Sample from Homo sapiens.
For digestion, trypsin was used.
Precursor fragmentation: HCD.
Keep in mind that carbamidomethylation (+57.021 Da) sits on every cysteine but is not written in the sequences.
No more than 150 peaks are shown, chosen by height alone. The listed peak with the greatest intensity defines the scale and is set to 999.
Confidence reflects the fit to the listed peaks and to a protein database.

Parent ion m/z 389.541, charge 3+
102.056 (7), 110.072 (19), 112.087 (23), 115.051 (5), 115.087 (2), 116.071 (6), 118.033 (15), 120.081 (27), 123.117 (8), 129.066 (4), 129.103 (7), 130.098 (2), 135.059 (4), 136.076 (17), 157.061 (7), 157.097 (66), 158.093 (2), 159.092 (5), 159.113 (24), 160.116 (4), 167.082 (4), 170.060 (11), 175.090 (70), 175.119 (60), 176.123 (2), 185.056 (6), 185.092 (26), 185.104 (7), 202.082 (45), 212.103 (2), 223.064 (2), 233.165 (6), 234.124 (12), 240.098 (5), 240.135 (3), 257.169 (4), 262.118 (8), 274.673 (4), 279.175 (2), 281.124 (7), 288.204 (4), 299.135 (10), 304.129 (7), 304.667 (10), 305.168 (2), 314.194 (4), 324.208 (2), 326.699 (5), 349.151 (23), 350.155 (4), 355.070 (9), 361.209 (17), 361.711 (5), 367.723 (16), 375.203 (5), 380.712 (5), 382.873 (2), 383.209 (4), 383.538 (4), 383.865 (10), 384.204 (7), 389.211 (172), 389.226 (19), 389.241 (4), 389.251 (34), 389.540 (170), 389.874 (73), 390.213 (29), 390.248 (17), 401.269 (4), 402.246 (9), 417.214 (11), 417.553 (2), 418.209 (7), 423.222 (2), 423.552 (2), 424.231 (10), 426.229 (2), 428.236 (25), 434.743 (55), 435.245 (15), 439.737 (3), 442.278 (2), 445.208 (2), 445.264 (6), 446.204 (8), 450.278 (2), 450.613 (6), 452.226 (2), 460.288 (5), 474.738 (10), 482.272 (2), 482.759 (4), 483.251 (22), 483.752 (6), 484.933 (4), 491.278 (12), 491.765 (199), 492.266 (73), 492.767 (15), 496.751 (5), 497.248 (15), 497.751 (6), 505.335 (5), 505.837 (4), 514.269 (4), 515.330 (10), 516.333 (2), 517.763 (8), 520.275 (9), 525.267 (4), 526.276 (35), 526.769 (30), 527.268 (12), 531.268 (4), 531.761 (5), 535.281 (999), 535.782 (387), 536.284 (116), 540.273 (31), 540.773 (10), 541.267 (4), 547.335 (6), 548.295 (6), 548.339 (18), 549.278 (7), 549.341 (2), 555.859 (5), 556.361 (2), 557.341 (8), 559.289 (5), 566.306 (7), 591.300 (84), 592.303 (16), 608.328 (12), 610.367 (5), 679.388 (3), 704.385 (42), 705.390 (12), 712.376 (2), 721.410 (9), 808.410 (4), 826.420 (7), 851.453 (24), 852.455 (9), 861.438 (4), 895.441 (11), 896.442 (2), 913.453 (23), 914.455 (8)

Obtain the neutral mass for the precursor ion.
1165.601 Da, the result of (m/z minus 1.00728) times 3.

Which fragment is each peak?
175.119 -> y_1, 445.264 -> y_3, 608.328 -> y_4, 304.667 -> y_4(2+), 721.410 -> y_5, 361.209 -> y_5(2+), 434.743 -> y_6(2+), 491.765 -> y_7(2+), 535.281 -> y_8(2+), 185.092 -> b_2, 299.135 -> b_3, 446.204 -> b_4, 559.289 -> b_5, 496.751 -> b_8(2+), 158.093 -> y_1-NH3, 314.194 -> y_2-NH3, 428.236 -> y_3-NH3, 591.300 -> y_4-NH3, 704.385 -> y_5-NH3, 851.453 -> y_6-NH3, 426.229 -> y_6-NH3(2+), 483.251 -> y_7-NH3(2+), 526.276 -> y_8-H2O(2+), 526.769 -> y_8-NH3(2+), 167.082 -> b_2-H2O, 281.124 -> b_3-H2O, 157.097 -> a_2, 418.209 -> a_4, 383.538 -> p-H2O(3+), 383.865 -> p-NH3(3+), 389.540 -> p(3+), 202.082 -> int. SN, 234.124 -> int. NF-CO, 262.118 -> int. NF, 349.151 -> int. SNF, 375.203 -> int. NFL, 112.087 -> immonium R-NH3, 120.081 -> immonium F, 136.076 -> immonium Y, 176.123 -> y_1+i, 305.168 -> y_4(2+)+i, 350.155 -> int. SNF+i, 361.711 -> y_5(2+)+i, 389.874 -> p(3+)+i, 390.213 -> p(3+)+2i, 435.245 -> y_6(2+)+i, 483.752 -> y_7-NH3(2+)+i, 492.266 -> y_7(2+)+i, 492.767 -> y_7(2+)+2i, 527.268 -> y_8-NH3(2+)+i, 535.782 -> y_8(2+)+i, 536.284 -> y_8(2+)+2i, 592.303 -> y_4-NH3+i, 705.390 -> y_5-NH3+i, 852.455 -> y_6-NH3+i

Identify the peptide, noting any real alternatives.
#1 PSNFLYNRR (99%)

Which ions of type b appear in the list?
b2, b3, b4, b5 and b8.